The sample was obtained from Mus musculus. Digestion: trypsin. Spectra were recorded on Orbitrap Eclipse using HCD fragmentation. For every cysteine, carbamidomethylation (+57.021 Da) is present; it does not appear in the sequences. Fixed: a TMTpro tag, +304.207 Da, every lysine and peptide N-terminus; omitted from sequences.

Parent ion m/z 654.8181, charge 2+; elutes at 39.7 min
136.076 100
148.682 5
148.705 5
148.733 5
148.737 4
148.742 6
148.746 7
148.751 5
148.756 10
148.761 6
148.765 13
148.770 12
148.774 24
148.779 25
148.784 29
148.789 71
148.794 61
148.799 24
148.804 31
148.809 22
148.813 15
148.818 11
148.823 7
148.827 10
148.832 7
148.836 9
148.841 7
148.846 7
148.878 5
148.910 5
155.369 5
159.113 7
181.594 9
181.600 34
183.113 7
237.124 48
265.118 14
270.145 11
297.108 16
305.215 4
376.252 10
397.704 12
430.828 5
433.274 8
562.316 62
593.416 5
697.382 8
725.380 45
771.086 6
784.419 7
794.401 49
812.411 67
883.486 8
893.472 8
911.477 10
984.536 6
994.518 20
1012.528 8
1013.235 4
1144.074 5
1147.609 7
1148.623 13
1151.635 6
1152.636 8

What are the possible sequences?
AGEYSVTYD 0.99

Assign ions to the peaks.
136.076: Y immonium
297.108: y2
305.215: intact tag
376.252: b1
433.274: b2
562.316: b3
697.382: a4
725.380: b4
784.419: a5
794.401: b5-H2O
812.411: b5
883.486: a6
893.472: b6-H2O
911.477: b6
984.536: a7
994.518: b7-H2O
1012.528: b7

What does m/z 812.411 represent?
m/z 812.411 is assigned as b5, that is, the first 5 residues (AGEYS), charge 1+.